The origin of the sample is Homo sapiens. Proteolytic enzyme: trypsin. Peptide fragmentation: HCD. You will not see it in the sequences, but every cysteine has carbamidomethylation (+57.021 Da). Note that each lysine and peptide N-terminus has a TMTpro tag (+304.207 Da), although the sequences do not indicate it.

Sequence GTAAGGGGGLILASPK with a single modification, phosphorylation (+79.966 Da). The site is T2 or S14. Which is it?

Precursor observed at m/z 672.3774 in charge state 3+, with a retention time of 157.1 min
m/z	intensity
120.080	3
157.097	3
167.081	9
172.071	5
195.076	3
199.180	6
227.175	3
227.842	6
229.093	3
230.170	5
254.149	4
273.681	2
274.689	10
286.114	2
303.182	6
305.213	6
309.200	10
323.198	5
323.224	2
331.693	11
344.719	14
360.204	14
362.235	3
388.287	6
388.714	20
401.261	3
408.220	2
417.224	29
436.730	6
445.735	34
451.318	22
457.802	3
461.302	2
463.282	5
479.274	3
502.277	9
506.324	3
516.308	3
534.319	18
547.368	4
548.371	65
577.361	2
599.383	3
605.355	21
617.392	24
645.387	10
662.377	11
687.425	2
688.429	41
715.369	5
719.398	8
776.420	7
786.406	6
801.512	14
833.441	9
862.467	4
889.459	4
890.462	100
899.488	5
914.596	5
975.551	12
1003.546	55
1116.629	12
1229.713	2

The ions b4 at 605.355, b9 at 890.462 and b10 at 1003.546 fit S14 and not T2. S14 is the site: GTAAGGGGGLILAS(ph)PK.

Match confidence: 99%
Matched peaks:
| m/z | ion |
|---|---|
| 172.07 | internal GGG |
| 199.18 | internal LI-CO |
| 227.18 | internal LI |
| 229.09 | internal GGGG |
| 274.69 | y2^2+ |
| 305.21 | cleaved tag |
| 309.20 | y3-H3PO4^2+ |
| 344.72 | y4-H3PO4^2+ |
| 362.24 | b1 |
| 401.26 | y5-H3PO4^2+ |
| 451.32 | y1 |
| 457.80 | y6-H3PO4^2+ |
| 463.28 | b2 |
| 506.32 | a3 |
| 516.31 | b3-H2O |
| 534.32 | b3 |
| 548.37 | y2 |
| 577.36 | a4 |
| 605.36 | b4 |
| 617.39 | y3-H3PO4 |
| 662.38 | b5 |
| 688.43 | y4-H3PO4 |
| 715.37 | y3 |
| 719.40 | b6 |
| 776.42 | b7 |
| 786.41 | y4 |
| 801.51 | y5-H3PO4 |
| 833.44 | b8 |
| 862.47 | a9 |
| 890.46 | b9 |
| 899.49 | y5 |
| 914.60 | y6-H3PO4 |
| 975.55 | a10 |
| 1003.55 | b10 |
| 1116.63 | b11 |
| 1229.71 | b12 |